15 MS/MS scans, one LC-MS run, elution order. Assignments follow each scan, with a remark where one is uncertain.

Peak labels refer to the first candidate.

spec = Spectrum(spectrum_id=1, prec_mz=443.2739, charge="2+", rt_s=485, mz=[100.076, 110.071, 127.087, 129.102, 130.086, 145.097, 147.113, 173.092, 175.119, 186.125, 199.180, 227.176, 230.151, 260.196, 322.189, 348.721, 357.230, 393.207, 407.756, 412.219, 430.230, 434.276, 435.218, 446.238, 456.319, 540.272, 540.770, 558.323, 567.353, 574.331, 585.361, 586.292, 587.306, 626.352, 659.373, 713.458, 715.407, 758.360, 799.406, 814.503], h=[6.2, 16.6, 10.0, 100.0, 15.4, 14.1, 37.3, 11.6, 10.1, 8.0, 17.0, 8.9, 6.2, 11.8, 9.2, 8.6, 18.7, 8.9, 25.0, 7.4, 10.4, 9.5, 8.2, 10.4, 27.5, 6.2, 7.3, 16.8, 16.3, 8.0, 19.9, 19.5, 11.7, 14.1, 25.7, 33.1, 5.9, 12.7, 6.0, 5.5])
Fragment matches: 147.113 is y(1) +K | 260.196 is y(2) +I | 456.319 is y(4) +PV | 585.361 is y(5) +E | 713.458 is y(6) +K | 357.230 is y(6)++ | 814.503 is y(7) +T | 407.756 is y(7)++ | 173.092 is b(2) +AT | 430.230 is b(4) +KE | 626.352 is b(6) +PV | 129.102 is y(1)-H2O | 130.086 is y(1)-NH3 | 567.353 is y(5)-H2O | 348.721 is y(6)-NH3++ | 412.219 is b(4)-H2O | 145.097 is a(2) | 230.151 is int TK
Assignment: ATKEPVIK 99%
Precursor error: +0.1 ppm

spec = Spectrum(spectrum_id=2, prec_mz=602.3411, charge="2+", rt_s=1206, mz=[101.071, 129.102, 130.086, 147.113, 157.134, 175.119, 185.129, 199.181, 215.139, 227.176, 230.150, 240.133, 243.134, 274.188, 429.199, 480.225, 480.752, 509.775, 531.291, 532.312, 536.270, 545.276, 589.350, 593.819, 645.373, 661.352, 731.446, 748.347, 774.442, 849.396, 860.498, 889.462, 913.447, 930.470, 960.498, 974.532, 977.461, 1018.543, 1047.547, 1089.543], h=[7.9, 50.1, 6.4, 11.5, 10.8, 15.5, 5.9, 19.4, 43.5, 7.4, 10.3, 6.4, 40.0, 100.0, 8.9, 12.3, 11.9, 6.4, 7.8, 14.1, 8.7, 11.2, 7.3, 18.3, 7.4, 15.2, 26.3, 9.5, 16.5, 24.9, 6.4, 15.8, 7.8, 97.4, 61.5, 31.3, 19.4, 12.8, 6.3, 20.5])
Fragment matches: 147.113 is y(1) +K | 731.446 is y(7) | 974.532 is y(9) +NE | 230.150 is b(2) +TK | 129.102 is y(1)-H2O | 130.086 is y(1)-NH3
Assignment: TKNEPAGFLVK 90%
Precursor error: +1.4 ppm

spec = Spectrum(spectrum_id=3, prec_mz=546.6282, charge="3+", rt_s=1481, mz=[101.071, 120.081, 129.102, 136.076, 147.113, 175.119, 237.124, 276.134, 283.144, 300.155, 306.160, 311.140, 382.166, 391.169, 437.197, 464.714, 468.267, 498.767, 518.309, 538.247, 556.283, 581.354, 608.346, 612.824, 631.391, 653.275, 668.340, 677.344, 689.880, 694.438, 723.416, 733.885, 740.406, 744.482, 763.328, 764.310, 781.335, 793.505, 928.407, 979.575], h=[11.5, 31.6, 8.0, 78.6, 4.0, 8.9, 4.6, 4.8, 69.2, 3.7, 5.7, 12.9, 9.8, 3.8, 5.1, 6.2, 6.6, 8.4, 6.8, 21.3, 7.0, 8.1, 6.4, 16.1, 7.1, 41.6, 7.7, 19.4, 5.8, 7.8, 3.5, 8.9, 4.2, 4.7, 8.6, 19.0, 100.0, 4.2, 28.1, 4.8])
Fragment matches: 147.113 is y(1) +K | 518.309 is y(4) +GWK | 631.391 is y(5) +L | 744.482 is y(6) +L | 608.346 is y(10)++ | 689.880 is y(11)++ +Y | 740.406 is y(12)++ +T | 129.102 is y(1)-H2O | 101.071 is imm Q | 136.076 is imm Y
Assignment: GTTYTNQQLLGWKK 99%
Precursor error: +3.3 ppm
Another precursor seems to contribute: YFQDTMMR (2+, m/z 546.23): 175.119 is y(1) | 306.160 is y(2) | 311.140 is b(2) | 437.197 is y(3) | 538.247 is y(4) | 653.275 is y(5) | 781.335 is y(6) | 928.407 is y(7)

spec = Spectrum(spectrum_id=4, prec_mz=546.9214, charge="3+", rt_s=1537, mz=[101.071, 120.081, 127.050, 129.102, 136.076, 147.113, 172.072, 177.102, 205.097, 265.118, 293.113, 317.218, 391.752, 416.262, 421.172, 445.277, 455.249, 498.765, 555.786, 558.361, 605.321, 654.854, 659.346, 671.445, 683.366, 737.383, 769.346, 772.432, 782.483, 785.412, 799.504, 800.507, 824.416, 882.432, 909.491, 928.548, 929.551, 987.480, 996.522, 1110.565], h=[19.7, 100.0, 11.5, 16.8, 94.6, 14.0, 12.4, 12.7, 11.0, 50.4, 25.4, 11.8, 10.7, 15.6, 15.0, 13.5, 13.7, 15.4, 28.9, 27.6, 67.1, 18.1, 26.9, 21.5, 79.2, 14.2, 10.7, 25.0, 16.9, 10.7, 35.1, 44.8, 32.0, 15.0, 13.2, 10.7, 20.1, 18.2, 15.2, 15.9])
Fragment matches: 147.113 is y(1) +K | 737.383 is y(6) | 824.416 is y(7) +S | 987.480 is y(8) +Y | 172.072 is b(2) +GN | 129.102 is y(1)-H2O | 120.081 is imm F | 136.076 is imm Y
Assignment: GNEGFFYSSYDKPK 90%
Precursor error: +3.8 ppm
Another precursor seems to contribute: YEQILQAVK (2+, m/z 546.31): 293.113 is b(2) | 317.218 is y(3) | 421.172 is b(3) | 445.277 is y(4) | 558.361 is y(5) | 671.445 is y(6) | 799.504 is y(7) | 928.548 is y(8)

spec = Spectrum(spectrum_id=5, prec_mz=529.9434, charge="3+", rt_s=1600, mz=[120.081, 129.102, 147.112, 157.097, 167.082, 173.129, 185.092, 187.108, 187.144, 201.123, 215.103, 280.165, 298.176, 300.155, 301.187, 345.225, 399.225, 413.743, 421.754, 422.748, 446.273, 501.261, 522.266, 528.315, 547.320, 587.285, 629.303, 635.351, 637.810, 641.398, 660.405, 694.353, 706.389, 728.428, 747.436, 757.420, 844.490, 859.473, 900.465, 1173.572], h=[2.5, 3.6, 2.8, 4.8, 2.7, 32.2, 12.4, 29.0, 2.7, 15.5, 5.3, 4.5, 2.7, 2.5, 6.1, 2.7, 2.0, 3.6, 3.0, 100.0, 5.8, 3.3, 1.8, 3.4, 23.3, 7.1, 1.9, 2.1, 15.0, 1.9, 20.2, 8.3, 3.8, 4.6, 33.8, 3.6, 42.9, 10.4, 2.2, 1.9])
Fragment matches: 147.112 is y(1) +K | 522.266 is y(4) +NNF | 635.351 is y(5) +L | 706.389 is y(6) +A | 900.465 is y(8) +GH | 501.261 is y(9)++ +T | 1173.572 is y(11) +GD | 587.285 is y(11)++ | 637.810 is y(12)++ +T | 694.353 is y(13)++ +L | 201.123 is b(2) +SL | 129.102 is y(1)-H2O | 629.303 is y(12)-NH3++ | 173.129 is a(2) | 120.081 is imm F
Assignment: SLLTGDTGHALNNFK 99%
Precursor error: +2.0 ppm
Another precursor seems to contribute: TVMSIGGLPGK (2+, m/z 530.30): 301.187 is y(3) | 528.315 is y(6) | 641.398 is y(7) | 728.428 is y(8) | 859.473 is y(9)

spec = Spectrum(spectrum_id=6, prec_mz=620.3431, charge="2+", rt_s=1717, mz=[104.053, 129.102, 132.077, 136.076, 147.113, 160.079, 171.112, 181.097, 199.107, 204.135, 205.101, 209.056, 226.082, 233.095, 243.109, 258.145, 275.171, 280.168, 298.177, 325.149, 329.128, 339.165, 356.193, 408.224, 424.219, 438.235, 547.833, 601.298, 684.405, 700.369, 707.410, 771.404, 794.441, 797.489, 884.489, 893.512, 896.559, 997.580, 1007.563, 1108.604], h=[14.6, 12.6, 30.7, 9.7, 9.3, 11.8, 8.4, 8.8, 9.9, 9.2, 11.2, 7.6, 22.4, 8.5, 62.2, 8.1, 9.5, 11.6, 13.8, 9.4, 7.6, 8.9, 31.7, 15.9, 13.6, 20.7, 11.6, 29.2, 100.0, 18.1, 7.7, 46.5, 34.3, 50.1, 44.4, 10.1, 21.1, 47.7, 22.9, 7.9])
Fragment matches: 147.113 is y(1) +K | 275.171 is y(2) +Q | 438.235 is y(3) +Y | 601.298 is y(4) +Y | 700.369 is y(5) +V | 771.404 is y(6) +A | 884.489 is y(7) +L | 997.580 is y(8) +L | 243.109 is b(2) +NQ | 356.193 is b(3) +L | 129.102 is y(1)-H2O | 258.145 is y(2)-NH3 | 1108.604 is y(9)-NH3 | 226.082 is b(2)-NH3 | 339.165 is b(3)-NH3 | 171.112 is int AV | 136.076 is imm Y
Assignment: NQLLAVYYQK 99%
Precursor error: +4.6 ppm

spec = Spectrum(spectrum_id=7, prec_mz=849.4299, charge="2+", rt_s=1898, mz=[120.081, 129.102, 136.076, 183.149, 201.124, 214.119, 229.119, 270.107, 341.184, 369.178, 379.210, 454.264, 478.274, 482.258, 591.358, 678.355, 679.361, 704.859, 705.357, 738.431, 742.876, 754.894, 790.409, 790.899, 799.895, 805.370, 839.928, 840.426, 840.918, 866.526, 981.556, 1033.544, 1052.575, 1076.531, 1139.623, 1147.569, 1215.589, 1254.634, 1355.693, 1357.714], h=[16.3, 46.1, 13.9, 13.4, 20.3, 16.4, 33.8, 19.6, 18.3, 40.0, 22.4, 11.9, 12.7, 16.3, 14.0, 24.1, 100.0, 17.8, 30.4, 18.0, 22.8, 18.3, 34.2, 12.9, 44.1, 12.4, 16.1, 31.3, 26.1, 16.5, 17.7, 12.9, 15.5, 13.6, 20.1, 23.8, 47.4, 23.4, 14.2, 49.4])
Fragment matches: 379.210 is y(3) +FGR | 478.274 is y(4) +V | 591.358 is y(5) +L | 738.431 is y(6) +F | 866.526 is y(7) +K | 981.556 is y(8) +D | 1052.575 is y(9) +A | 1139.623 is y(10) +S | 1254.634 is y(11) +D | 1355.693 is y(12) +T | 678.355 is y(12)++ | 742.876 is y(13)++ +E | 799.895 is y(14)++ +N | 214.119 is b(2) +VN | 790.899 is y(14)-H2O++ | 840.426 is prec-H2O++ | 840.918 is prec-NH3++ | 120.081 is imm F
Assignment: VNETDSADKFLVFGR 99%
Precursor error: +1.9 ppm

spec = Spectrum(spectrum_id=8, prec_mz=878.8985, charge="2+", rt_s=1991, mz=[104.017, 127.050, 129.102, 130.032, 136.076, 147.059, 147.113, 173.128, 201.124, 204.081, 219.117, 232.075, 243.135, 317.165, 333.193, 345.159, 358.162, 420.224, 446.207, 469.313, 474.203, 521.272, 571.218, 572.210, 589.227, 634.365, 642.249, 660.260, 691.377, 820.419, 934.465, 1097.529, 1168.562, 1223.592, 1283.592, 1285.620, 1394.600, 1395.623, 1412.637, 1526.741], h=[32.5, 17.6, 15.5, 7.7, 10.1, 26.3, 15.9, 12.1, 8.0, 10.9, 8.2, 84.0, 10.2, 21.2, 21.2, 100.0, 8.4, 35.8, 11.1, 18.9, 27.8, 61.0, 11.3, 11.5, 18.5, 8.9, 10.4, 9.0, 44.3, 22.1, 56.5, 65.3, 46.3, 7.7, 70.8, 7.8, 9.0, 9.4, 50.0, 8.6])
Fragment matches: 147.113 is y(1) +K | 333.193 is y(2) +W | 420.224 is y(3) +S | 521.272 is y(4) +T | 691.377 is y(6) +GI | 820.419 is y(7) +E | 934.465 is y(8) +N | 1097.529 is y(9) +Y | 1168.562 is y(10) +A | 1283.592 is y(11) +D | 1412.637 is y(12) +E | 232.075 is b(2) +C[+71.0371]G | 345.159 is b(3) +L | 474.203 is b(4) +E | 589.227 is b(5) +D | 660.260 is b(6) +A | 129.102 is y(1)-H2O | 1395.623 is y(12)-NH3 | 571.218 is b(5)-H2O | 642.249 is b(6)-H2O | 147.059 is a(1) | 204.081 is a(2) | 317.165 is a(3) | 446.207 is a(4) | 243.135 is int LE | 358.162 is int LED | 136.076 is imm Y
Assignment: C[+71.0371]GLEDAYNEGITSWK 90%

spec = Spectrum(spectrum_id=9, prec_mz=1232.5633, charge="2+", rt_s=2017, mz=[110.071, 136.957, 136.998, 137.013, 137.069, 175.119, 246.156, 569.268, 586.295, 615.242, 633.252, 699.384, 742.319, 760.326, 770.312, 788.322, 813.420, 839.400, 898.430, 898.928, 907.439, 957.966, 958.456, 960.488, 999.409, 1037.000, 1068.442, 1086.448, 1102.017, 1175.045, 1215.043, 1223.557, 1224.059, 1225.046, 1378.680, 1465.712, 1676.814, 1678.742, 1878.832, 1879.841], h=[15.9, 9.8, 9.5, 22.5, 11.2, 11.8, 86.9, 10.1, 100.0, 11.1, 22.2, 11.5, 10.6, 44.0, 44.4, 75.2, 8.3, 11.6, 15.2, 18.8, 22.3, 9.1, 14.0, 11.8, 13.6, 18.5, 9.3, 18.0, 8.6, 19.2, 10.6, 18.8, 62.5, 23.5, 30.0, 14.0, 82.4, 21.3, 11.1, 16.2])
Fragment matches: 175.119 is y(1) +R | 246.156 is y(2) +A | 586.295 is y(6) | 699.384 is y(7) +I | 813.420 is y(8) +N | 960.488 is y(9) +F | 1378.680 is y(13) | 1465.712 is y(14) +S | 1676.814 is y(16) +PN | 907.439 is y(17)++ +H | 957.966 is y(18)++ +T | 1037.000 is y(20)++ +GT | 1175.045 is y(22)++ +FE | 788.322 is b(7) | 999.409 is b(9) +PN | 1086.448 is b(10) +S | 1878.832 is b(17) | 569.268 is y(6)-NH3 | 898.430 is y(17)-H2O++ | 898.928 is y(17)-NH3++ | 633.252 is b(6)-H2O | 770.312 is b(7)-H2O | 1068.442 is b(10)-H2O | 760.326 is a(7) | 1223.557 is prec-H2O++ | 1224.059 is prec-NH3++ | 110.071 is imm H | 1879.841 is b(17) 13C
Assignment: DFEGTTHPNSPSSFFNIPAGDAR 99%
Precursor error: +1.2 ppm

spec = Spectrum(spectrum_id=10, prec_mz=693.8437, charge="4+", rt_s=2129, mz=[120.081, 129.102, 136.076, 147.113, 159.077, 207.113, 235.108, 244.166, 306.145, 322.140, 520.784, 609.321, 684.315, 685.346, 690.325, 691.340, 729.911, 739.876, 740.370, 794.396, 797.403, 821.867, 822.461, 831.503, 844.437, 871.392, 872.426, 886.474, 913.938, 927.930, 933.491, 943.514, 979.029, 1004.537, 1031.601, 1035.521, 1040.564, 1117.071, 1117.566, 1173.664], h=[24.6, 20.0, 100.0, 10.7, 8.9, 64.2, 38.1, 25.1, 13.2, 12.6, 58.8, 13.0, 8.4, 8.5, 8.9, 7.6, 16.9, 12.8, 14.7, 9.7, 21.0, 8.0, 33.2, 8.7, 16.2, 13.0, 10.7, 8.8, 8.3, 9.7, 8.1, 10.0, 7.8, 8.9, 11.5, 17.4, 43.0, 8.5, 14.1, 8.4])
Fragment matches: 147.113 is y(1) +K | 244.166 is y(2) +P | 844.437 is y(7) | 943.514 is y(8) +V | 1040.564 is y(9) +P | 520.784 is y(9)++ | 1035.521 is y(19)++ | 1117.071 is y(20)++ +Y | 235.108 is b(2) +YA | 322.140 is b(3) +S | 129.102 is y(1)-H2O | 207.113 is a(2) | 159.077 is int AS | 306.145 is int SAF | 684.315 is int PVDEKD | 120.081 is imm F | 136.076 is imm Y | 1117.566 is y(20)++ 13C
Assignment: YASAFYGPFRDALDSAPVDEKDIPK 90%
Precursor error: +0.5 ppm

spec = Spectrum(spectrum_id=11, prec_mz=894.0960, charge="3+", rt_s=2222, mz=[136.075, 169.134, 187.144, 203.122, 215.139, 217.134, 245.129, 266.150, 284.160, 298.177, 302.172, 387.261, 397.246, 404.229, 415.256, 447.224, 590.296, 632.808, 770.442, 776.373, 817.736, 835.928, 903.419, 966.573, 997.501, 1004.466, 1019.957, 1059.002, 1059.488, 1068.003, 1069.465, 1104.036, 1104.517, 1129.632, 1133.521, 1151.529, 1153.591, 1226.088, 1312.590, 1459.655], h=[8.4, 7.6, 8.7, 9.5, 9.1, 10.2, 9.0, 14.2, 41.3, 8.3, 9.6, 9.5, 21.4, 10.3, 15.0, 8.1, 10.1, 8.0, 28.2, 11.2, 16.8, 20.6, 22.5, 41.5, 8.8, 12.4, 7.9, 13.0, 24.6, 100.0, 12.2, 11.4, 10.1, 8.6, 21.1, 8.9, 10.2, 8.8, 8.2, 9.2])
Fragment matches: 404.229 is y(3) +AWK | 590.296 is y(5) +AD | 903.419 is y(8) +PTD | 1004.466 is y(9) +T | 1312.590 is y(12) +NGH | 1459.655 is y(13) +F | 1068.003 is y(20)++ | 1133.521 is y(21)++ +M | 302.172 is b(3) +VTT | 415.256 is b(4) +I | 1059.002 is y(20)-H2O++ | 1059.488 is y(20)-NH3++ | 284.160 is b(3)-H2O | 397.246 is b(4)-H2O | 387.261 is a(4) | 187.144 is int TI-CO | 215.139 is int TI | 136.075 is imm Y
Assignment: VTTIMPGSVATYFNGHTPTDADAWK 90%
Precursor error: +0.8 ppm

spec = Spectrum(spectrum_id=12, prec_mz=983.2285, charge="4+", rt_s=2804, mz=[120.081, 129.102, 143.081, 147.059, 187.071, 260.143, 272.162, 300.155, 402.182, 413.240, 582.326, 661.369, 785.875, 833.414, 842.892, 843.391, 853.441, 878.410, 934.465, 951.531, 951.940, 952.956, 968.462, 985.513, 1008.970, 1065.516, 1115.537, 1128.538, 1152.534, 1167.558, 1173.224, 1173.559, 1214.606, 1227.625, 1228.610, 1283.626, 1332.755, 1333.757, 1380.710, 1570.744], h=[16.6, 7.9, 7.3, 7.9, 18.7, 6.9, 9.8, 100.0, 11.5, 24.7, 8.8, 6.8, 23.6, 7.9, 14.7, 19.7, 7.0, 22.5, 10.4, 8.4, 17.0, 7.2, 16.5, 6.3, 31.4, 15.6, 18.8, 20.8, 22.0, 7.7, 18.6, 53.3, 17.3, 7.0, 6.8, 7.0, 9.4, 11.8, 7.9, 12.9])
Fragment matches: 661.369 is y(6) | 833.414 is y(8) +GD | 934.465 is y(9) +T | 1128.538 is y(11) +GH | 1227.625 is y(12) +V | 1570.744 is y(15) +PDM | 785.875 is y(15)++ | 842.892 is y(16)++ +N | 878.410 is y(17)++ +A | 951.940 is y(18)++ +F | 1008.970 is y(19)++ +N | 1065.516 is y(20)++ +L | 1152.534 is y(21)++ +C[+71.0371] | 1173.224 is y(32)+++ | 187.071 is b(2) +DA | 300.155 is b(3) +I | 413.240 is b(4) +I | 1380.710 is b(13) | 129.102 is y(1)-H2O | 272.162 is a(3) | 143.081 is int AA | 402.182 is int C[+71.0371]LN | 582.326 is int PELNK | 120.081 is imm F | 843.391 is y(16)++ 13C | 1173.559 is y(32)+++ 13C
Assignment: DAIIPELNKAEADFVC[+71.0371]LNFANPDMVGHTGDMQAAIK 90%

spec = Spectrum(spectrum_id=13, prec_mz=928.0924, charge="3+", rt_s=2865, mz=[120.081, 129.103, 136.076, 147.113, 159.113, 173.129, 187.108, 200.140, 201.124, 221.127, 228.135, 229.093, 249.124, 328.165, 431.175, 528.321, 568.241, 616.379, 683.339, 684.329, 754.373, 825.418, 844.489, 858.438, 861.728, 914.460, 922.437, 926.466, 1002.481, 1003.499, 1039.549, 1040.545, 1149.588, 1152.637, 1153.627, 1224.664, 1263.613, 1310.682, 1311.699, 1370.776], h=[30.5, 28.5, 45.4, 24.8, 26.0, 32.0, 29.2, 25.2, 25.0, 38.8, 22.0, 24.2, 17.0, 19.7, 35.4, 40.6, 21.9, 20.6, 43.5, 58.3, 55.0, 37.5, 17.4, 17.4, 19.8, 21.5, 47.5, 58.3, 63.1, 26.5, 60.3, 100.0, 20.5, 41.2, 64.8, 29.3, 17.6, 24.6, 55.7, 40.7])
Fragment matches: 147.113 is y(1) +K | 159.113 is y(3)++ +AV | 528.321 is y(5) +PN | 858.438 is y(8) +SNE | 1002.481 is y(10) +GS | 1263.613 is y(12) +NF | 249.124 is b(2) +TF | 568.241 is b(5) +GFD | 129.103 is y(1)-H2O | 754.373 is y(7)-NH3 | 221.127 is a(2) | 120.081 is imm F | 136.076 is imm Y
Assignment: TFGFDPVMAMTSYANFGSSNEPNAVK 90%
Precursor error: +5.0 ppm
Another precursor seems to contribute: SVEDLSAILTAAGSSFASK (2+, m/z 927.48): 187.108 is b(2) | 683.339 is y(7) | 825.418 is y(9) | 926.466 is y(10) | 1039.549 is y(11) | 1152.637 is y(12)

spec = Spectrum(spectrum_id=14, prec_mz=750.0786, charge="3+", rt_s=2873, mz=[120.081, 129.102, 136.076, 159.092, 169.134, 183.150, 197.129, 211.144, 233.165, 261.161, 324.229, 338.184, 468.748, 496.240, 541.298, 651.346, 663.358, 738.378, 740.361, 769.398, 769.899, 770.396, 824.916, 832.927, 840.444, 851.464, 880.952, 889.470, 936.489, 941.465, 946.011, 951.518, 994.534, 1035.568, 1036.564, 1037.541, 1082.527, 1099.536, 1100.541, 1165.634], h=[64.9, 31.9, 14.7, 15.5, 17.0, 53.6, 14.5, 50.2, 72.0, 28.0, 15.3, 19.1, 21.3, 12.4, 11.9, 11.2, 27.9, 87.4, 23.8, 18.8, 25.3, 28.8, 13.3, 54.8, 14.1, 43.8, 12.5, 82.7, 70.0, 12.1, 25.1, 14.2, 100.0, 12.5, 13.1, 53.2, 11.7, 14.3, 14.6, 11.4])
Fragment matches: 338.184 is y(2) +YR | 651.346 is y(5) +ALE | 738.378 is y(6) +S | 851.464 is y(7) +I | 1037.541 is y(8) +W | 1165.634 is y(9) +K | 832.927 is y(14)++ | 889.470 is y(15)++ +L | 946.011 is y(16)++ +L | 994.534 is y(17)++ +P | 663.358 is y(17)+++ | 261.161 is b(2) +IF | 880.952 is y(15)-NH3++ | 951.518 is b(9)-H2O | 233.165 is a(2) | 183.150 is int PL-CO | 211.144 is int PL | 324.229 is int PLL | 120.081 is imm F | 136.076 is imm Y | 159.092 is imm W
Assignment: IFPLLGVDNNKWISALEYR 99%
Precursor error: +3.9 ppm
Another precursor seems to contribute: AAGLDIIDGDSAIVPVMLYDAK (3+, m/z 749.73): 496.240 is y(4) | 541.298 is b(6) | 740.361 is y(6) | 936.489 is y(8) | 941.465 is b(10) | 1099.536 is b(12)

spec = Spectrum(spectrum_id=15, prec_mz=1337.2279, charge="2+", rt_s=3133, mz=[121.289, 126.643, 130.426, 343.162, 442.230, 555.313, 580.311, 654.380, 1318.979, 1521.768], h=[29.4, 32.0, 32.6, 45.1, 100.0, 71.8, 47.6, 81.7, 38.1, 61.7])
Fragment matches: 580.311 is y(5) | 343.162 is b(3) +NID | 442.230 is b(4) +V | 555.313 is b(5) +I | 654.380 is b(6) +V
Assignment: NIDVIVVGTGLAGGSAAATLAELGYNVK 60%

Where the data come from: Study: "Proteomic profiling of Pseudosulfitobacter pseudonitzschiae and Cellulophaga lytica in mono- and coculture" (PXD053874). Species in the dataset: Cellulophaga lytica and Pseudosulfitobacter pseudonitzschiae. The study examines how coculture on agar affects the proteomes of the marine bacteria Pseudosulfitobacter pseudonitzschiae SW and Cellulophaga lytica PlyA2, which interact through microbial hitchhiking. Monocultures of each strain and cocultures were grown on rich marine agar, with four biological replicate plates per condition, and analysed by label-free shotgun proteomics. Sample details: material: cells from agar colonies; medium: RMAR agar (1.2% agar). Enzymatic digestion was performed using trypsin. Fragmentation was carried out by HCD, with Orbitrap Exploris 480 as the instrument.